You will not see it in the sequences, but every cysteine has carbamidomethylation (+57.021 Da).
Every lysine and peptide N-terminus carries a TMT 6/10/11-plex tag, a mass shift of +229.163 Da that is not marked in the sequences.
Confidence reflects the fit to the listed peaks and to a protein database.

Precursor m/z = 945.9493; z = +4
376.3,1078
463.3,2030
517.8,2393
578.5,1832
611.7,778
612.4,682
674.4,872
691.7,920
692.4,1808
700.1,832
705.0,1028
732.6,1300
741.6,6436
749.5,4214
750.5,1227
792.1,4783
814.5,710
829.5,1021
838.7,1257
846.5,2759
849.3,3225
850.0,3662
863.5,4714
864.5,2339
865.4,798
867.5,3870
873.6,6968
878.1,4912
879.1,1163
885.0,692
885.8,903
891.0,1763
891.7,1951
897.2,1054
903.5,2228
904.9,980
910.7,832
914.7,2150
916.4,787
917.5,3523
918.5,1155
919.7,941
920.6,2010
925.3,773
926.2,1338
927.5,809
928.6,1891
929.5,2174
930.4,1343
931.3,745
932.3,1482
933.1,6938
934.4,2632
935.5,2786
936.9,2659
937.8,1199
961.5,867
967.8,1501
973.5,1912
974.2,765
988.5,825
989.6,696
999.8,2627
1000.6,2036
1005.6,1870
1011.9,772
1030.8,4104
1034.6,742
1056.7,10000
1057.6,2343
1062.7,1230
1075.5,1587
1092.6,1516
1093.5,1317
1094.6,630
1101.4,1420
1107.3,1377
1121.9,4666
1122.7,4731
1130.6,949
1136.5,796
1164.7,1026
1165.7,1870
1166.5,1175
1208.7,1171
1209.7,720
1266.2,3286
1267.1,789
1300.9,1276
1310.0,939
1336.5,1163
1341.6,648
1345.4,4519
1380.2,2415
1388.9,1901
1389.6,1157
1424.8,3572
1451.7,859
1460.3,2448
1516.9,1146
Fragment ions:
* 376.3 = y1+ +K
* 463.3 = y2+ +S
* 578.5 = y3+ +D
* 692.4 = y4+ +N
* 749.5 = y5+ +G
* 863.5 = y6+ +N
* 934.4 = y7+ +A
* 1005.6 = y8+ +A
* 1092.6 = y9+ +S
* 1451.7 = y13+
* 1034.6 = b7+
* 517.8 = b7++
* 611.7 = b9++ +ST
* 741.6 = b11++ +CV
* 792.1 = b12++ +T
* 849.3 = b13++ +N[Deamidated]
* 878.1 = b14++ +G
* 1056.7 = b17++ +PFI
* 1165.7 = b19++ +MS
* 1266.2 = b21++ +SN
* 1310.0 = b22++ +S
* 1345.4 = b23++ +A
* 1388.9 = b24++ +S
* 1516.9 = b27++ +AAN
* 674.4 = y4-H2O+
* 846.5 = y6-NH3+
* 916.4 = y7-H2O+
* 988.5 = y8-NH3+
* 1121.9 = b18++ or b8+
* 750.5 = y5+ 13C
* 864.5 = y6+ 13C
* 1093.5 = y9+ 13C
Peptide: RGSDELFSTCVTN[Deamidated]GPFIMSSNSASAANGNDSK
Reliability: 85%
Precursor error: -2.4 ppm
Bonds covered: 19 of 31

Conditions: Sample organism: Homo sapiens. The sample was digested using trypsin. The instrument in this experiment was Orbitrap Fusion Lumos; ions were fragmented by CID. Fragment masses are of low resolution, good to about 0.5 m/z.